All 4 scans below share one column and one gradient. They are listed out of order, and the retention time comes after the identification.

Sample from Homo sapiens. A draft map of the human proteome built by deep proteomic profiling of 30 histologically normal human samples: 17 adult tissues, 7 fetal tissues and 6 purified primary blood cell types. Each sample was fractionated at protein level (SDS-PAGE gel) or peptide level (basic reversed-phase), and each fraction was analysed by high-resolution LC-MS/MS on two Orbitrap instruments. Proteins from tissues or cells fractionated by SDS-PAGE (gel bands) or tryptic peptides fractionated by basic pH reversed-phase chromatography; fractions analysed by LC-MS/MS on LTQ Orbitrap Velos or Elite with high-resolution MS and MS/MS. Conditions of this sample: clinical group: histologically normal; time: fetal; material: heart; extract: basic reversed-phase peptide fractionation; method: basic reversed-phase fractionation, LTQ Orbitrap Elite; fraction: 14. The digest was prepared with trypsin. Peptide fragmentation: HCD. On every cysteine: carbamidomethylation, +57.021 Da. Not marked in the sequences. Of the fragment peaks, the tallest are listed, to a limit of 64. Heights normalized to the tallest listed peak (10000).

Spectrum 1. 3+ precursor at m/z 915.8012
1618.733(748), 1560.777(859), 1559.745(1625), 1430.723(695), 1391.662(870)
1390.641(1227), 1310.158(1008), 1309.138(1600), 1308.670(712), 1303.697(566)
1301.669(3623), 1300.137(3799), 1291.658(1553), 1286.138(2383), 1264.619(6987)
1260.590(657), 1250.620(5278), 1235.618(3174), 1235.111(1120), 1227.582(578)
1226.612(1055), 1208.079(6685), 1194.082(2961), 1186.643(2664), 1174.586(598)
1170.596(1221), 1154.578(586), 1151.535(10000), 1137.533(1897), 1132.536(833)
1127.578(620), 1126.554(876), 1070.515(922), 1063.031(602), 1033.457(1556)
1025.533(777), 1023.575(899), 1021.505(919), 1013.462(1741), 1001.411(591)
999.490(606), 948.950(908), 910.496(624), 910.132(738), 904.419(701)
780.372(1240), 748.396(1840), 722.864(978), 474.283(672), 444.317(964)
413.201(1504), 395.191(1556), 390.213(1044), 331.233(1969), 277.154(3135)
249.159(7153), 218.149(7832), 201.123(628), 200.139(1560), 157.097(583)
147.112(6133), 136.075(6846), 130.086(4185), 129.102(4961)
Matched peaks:
- y1, 147.11
- y2, 218.15
- y3, 331.23
- y4, 444.32
- y11 2+, 722.86
- y16 2+, 999.49
- y19 2+, 1170.60
- y20 2+, 1235.11
- y21 2+, 1291.66
- b2, 277.15
- b6, 748.40
- b10, 1186.64
- b11, 1301.67
- b12, 1430.72
- b13, 1559.75
- b18 2+, 1151.54
- b19 2+, 1208.08
- b20 2+, 1264.62
- b21 2+, 1300.14
- y1-H2O, 129.10
- y1-NH3, 130.09
- y2-H2O, 200.14
- y2-NH3, 201.12
- y20-NH3 2+, 1226.61
- a2, 249.16
- Imm-Y, 136.08
- y20 2+ iso1, 1235.62
Proposed peptides:
* YLESVRPLLDDEEYYRMELLAK: secure
Eluted at 57.3 min

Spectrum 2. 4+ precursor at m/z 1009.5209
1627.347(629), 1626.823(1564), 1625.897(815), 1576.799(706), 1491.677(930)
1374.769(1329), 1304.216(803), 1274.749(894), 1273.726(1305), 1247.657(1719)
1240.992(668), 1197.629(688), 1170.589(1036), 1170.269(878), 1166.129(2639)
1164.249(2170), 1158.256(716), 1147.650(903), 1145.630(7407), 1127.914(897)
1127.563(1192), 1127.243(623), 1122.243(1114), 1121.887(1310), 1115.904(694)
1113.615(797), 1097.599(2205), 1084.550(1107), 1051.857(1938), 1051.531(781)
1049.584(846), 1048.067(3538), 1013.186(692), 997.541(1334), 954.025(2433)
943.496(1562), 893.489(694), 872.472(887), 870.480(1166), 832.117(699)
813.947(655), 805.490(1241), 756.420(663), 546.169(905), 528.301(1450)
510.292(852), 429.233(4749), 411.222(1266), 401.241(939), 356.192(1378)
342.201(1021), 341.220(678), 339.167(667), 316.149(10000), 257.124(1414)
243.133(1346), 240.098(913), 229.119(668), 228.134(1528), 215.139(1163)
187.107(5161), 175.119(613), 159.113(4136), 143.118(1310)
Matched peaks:
- y1, 175.12
- y7, 805.49
- y10, 1145.63
- y11, 1273.73
- y12, 1374.77
- y13 2+, 756.42
- y15, 1625.90
- y18 2+, 954.03
- y19 2+, 997.54
- y20 2+, 1048.07
- y21 2+, 1097.60
- y22 2+, 1166.13
- y23 2+, 1247.66
- y23 3+, 832.12
- y24 2+, 1304.22
- y25 3+, 893.49
- y28 3+, 1013.19
- y29 2+, 1576.80
- y29 3+, 1051.53
- y30 3+, 1084.55
- y31 3+, 1127.24
- b2, 187.11
- b3, 316.15
- b4, 429.23
- b5, 528.30
- b10, 1127.56
- b4-H2O, 411.22
- b5-H2O, 510.29
- a2, 159.11
- a4, 401.24
- int EL-CO, 215.14
- int VQ, 228.13
- int VE, 229.12
- int EL, 243.13
- int QQ, 257.12
- int LVQ, 341.22
- int VEL, 342.20
- int VQQ, 356.19
- y29 3+ iso1, 1051.86
Proposed peptides:
* SVELVQQVDEDDAIYHVTSPALGGHTKPQDFVILASR: secure
Eluted at 54.8 min

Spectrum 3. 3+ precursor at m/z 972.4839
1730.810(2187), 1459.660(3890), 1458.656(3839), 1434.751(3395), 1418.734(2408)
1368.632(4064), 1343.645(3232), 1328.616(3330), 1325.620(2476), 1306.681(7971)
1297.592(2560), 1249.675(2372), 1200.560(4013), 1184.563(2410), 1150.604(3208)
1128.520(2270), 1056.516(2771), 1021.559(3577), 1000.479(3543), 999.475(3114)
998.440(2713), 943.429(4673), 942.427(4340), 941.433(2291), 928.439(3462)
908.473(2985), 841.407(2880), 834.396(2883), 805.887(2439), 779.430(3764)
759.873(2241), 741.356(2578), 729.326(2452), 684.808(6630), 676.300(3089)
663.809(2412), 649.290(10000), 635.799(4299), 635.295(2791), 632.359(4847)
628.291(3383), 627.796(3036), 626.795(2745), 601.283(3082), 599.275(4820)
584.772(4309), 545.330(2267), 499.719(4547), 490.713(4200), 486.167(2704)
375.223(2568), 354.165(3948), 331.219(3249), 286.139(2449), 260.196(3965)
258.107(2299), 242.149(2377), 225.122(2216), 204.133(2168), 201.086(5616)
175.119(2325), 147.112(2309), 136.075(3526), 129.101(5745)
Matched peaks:
- y1, 147.11
- y2, 260.20
- y3, 375.22
- y5, 545.33
- y6, 632.36
- y7, 779.43
- y8, 908.47
- y9, 1021.56
- y10, 1150.60
- y11, 1249.68
- y12, 1306.68
- y13, 1434.75
- b8, 998.44
- b8 2+, 499.72
- b10 2+, 584.77
- b11, 1297.59
- b11 2+, 649.29
- b12, 1368.63
- b12 2+, 684.81
- b13 2+, 741.36
- b24 2+, 1328.62
- y1-H2O, 129.10
- b8-H2O 2+, 490.71
- int EA, 201.09
- int LQ, 242.15
- int GEA, 258.11
- int GVE, 286.14
- Imm-Y, 136.08
Proposed peptides:
* (carb)-SISHYHETLGEALQGVELEFSGLDIK: secure
Eluted at 73.4 min

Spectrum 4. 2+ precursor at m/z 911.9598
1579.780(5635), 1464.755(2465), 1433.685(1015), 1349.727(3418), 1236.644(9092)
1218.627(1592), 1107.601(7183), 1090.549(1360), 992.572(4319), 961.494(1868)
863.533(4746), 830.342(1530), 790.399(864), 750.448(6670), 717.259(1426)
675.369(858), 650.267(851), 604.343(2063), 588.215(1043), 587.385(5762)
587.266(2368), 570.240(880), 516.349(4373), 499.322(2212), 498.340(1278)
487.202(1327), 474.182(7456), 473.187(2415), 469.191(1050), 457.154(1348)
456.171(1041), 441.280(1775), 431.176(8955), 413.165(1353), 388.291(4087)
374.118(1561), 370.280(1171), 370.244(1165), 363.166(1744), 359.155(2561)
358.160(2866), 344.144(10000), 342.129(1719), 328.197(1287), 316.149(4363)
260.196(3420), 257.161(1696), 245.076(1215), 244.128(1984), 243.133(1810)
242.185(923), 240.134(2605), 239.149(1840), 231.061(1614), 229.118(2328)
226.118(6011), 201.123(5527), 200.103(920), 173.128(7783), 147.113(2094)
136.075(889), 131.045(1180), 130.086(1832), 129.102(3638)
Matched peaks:
- y1, 147.11
- y2, 260.20
- y3, 388.29
- y4, 516.35
- y5, 587.39
- y6, 750.45
- y7, 863.53
- y8, 992.57
- y9, 1107.60
- y10, 1236.64
- y11, 1349.73
- y11 2+, 675.37
- y12, 1464.76
- y13, 1579.78
- y13 2+, 790.40
- b1, 131.05
- b2, 244.13
- b3, 359.16
- b4, 474.18
- b5, 587.27
- y1-H2O, 129.10
- y1-NH3, 130.09
- y2-H2O, 242.19
- y3-H2O, 370.28
- y4-H2O, 498.34
- y4-NH3, 499.32
- y10-H2O, 1218.63
- b2-H2O, 226.12
- b4-H2O, 456.17
- int AQ, 200.10
- int ID-CO, 201.12
- int ID, 229.12
- int DD, 231.06
- int LE, 243.13
- int ED, 245.08
- int QK, 257.16
- int AQK, 328.20
- int IDD, 344.14
- int DLE, 358.16
- int YAQ, 363.17
- int QKL, 370.24
- int EDE, 374.12
- int AQKL, 441.28
- int DDLE, 473.19
- int LEDE, 487.20
- Imm-Y, 136.08
Proposed peptides:
* (carb)-SIDDLEDELYAQKLK: secure
Eluted at 55.6 min